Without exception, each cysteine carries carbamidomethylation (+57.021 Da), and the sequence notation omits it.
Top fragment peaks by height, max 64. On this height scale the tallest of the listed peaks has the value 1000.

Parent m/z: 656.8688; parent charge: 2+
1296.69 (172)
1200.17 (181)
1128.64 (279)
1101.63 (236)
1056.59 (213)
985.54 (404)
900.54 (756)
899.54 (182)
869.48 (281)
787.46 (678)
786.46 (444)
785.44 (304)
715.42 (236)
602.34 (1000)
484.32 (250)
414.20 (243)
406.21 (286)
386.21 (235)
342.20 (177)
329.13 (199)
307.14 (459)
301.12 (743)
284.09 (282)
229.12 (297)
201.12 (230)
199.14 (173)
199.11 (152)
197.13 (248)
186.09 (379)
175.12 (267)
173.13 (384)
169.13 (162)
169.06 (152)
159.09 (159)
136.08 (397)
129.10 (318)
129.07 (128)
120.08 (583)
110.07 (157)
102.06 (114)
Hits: {"GQDLLALPVVCK": "99%"}
Modifications: only the fixed ones; Elemental formula: C58H101N15O17S; Calculated mass: 1311.7221 Da; Mass error: +0.8 ppm; Matched intensity: 39%; Backbone bonds with an ion: 8 of 11; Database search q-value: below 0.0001; Protein: Uncharacterized protein (TGME49_297890, S8GUD6); Location: 257-268; Organism: Toxoplasma gondii; Precursor neutral mass: 1311.723 Da; Order not fixed by the main ion series: G1-Q2, P8-V9, C11-K12
What each peak is: {"y5": 602.34, "b3": 301.12, "y2": 307.14, "y7": 786.46, "b2": 186.09, "y1-H2O": 129.10, "y3": 406.21, "b3-NH3": 284.09, "b4": 414.20, "y6": 715.42, "y8": 899.54, "DLL internal": 342.20, "b2-NH3": 169.06}

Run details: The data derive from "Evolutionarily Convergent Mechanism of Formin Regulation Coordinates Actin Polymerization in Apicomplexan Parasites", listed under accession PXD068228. Material from Toxoplasma gondii ME49 was analysed. Digestion protease: trypsin. MS instrument: Orbitrap Eclipse.